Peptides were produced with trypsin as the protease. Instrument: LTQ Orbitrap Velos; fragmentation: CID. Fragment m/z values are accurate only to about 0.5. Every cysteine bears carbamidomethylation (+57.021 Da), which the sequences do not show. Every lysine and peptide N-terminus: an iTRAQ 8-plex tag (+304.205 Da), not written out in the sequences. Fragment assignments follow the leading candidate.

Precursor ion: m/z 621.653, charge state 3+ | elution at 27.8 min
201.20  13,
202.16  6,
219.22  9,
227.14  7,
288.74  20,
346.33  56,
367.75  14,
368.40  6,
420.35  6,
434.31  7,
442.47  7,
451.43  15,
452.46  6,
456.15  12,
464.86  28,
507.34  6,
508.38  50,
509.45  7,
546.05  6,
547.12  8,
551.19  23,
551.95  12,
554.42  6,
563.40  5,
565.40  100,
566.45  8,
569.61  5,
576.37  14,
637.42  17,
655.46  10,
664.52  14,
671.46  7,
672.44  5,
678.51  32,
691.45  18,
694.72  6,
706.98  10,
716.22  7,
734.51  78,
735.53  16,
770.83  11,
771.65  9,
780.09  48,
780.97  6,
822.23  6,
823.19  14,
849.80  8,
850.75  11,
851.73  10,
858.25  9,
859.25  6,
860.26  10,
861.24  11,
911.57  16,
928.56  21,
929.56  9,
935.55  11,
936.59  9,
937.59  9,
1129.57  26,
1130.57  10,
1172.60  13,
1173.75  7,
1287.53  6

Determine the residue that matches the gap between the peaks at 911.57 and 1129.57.
The two peaks differ by 218.00; this matches tryptophan (W) with dioxidation, residue mass 218.07.

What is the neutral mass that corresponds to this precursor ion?
It is 1861.937 Da, since (m/z − 1.00728) × 3 gives that value.

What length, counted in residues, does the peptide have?
10 amino acid residues.

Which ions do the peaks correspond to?
565.40 b6++ | 734.51 y4 | 346.33 b3++ | 508.38 y2 | 678.51 b8++ | 1129.57 b6 | 288.74 b2++ | 691.45 b3 | 637.42 y3 | 735.53 y4 isotope | 911.57 b5 | 451.43 y1 | 576.37 b2 | 367.75 y4++ | 1172.60 y7 | 456.15 b5++ | 935.55 y5-NH3 | 706.98 b9++ | 1130.57 b6 isotope | 509.45 y2 isotope | 1173.75 y7 isotope | 434.31 y1-NH3 | 1287.53 y8 | 452.46 y1 isotope

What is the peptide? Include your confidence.
RDDGYW(+31.99)PEGK
Reliability: 90%
Lower-ranked matches: none in contention

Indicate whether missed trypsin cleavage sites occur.
The enzyme failed to cut after R1, giving a count of 1.